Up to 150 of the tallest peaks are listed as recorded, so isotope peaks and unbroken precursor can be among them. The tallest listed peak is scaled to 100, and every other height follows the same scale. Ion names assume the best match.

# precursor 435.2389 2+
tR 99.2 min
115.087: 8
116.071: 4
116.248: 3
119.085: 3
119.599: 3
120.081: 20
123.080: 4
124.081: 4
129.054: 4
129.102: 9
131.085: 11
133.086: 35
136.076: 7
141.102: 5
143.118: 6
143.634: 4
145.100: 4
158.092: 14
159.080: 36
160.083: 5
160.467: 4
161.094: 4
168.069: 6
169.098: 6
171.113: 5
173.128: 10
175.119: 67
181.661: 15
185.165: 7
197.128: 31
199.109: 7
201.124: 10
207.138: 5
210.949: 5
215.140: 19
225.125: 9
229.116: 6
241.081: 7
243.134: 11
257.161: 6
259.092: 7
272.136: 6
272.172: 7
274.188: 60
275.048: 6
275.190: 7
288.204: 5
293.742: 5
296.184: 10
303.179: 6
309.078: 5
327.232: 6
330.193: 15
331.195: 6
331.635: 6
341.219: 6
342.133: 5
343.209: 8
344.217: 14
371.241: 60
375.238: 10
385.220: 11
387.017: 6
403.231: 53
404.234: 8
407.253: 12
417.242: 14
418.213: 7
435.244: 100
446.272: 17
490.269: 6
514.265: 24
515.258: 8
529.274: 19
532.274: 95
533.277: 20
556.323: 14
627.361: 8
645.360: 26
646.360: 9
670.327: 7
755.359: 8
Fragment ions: [(175.12, "y1"), (274.19, "y2"), (403.23, "y3"), (532.27, "y4"), (645.36, "y5"), (225.13, "b2"), (158.09, "y1-NH3"), (257.16, "y2-NH3"), (385.22, "y3-H2O"), (514.27, "y4-H2O"), (197.13, "a2"), (435.24, "prec²⁺"), (275.19, "y2 isotope"), (404.23, "y3 isotope"), (533.28, "y4 isotope"), (646.36, "y5 isotope")]
Likeliest peptide: (-17.03)-QLLEEVR
Conf.: almost certain
Theoretical neutral mass: 868.4654 Da
Bonds covered: 5 of 6
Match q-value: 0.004
Protein match: Bacterial proteasome activator (bpa, P9WKX3)
Organism: Mycobacterium tuberculosis
Observed mass: 868.463 Da
Stretches of unproven order: Q1-L2

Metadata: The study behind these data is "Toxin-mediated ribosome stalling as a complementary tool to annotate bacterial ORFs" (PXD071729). Sample from Mycobacterium tuberculosis H37Rv. Proteins were cut into peptides with trypsin. Spectrometer: Orbitrap Eclipse.